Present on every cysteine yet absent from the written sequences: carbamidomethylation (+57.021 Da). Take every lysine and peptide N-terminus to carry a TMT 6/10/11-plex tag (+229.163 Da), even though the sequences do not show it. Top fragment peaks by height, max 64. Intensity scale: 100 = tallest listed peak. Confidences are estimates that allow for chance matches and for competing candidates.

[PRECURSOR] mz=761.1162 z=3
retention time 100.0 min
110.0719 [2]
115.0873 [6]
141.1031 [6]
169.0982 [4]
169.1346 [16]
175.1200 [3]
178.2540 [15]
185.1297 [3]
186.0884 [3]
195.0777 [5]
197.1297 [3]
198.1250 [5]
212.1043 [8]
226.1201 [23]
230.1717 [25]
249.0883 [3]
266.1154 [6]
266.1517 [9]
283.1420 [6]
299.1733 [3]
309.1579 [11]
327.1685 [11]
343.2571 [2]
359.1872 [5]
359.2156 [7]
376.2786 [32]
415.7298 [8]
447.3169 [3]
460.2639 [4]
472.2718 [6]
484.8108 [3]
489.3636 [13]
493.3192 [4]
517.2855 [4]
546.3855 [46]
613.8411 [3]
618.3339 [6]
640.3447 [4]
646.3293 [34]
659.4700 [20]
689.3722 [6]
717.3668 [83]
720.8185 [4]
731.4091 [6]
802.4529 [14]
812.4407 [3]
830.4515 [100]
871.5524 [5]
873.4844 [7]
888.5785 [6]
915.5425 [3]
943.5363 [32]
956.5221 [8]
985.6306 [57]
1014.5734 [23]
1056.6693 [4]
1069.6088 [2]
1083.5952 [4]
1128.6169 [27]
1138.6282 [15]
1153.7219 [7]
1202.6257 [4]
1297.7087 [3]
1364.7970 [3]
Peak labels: 141.1031 [int PA-CO], 169.0982 [int PA], 185.1297 [int AL], 186.0884 [int AN], 198.1250 [int PQ-CO], 212.1043 [int NP], 226.1201 [int PQ], 230.1717 [whole tag], 266.1517 [int PAP], 283.1420 [int ANP], 299.1733 [int LAN], 309.1579 [int PQT-H2O], 327.1685 [int PQT], 359.2156 [b1], 376.2786 [y1], 460.2639 [b2], 484.8108 [y7-NH3++], 489.3636 [y2], 493.3192 [y7++], 517.2855 [b3], 546.3855 [y3], 618.3339 [a4], 646.3293 [b4], 659.4700 [y4], 689.3722 [a5], 717.3668 [b5], 802.4529 [a6], 812.4407 [b6-H2O], 830.4515 [b6], 871.5524 [y6-NH3], 888.5785 [y6], 915.5425 [a7], 943.5363 [b7], 985.6306 [y7], 1014.5734 [b8], 1056.6693 [y8], 1128.6169 [b9], 1153.7219 [y9]
Putative peptide: ETGEALLANPAPQTLGLK
ID confidence: 99%
Alternatives: none
Modifications: only the fixed ones; Calculated mass: 2280.3095 Da; Precursor mass error: +7.6 ppm; Intensity explained: 82%; Stretches of unproven order: Q13-T14

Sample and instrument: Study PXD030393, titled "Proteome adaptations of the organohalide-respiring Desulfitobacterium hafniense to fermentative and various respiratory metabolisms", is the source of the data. Origin (species): Desulfitobacterium hafniense DCB-2. Experimental condition: strain: DCB-2; material: cells; extract: OFF-Gel peptide fraction; fraction: 02. The protease used was trypsin. Run on Orbitrap Fusion Lumos, fragmented with HCD.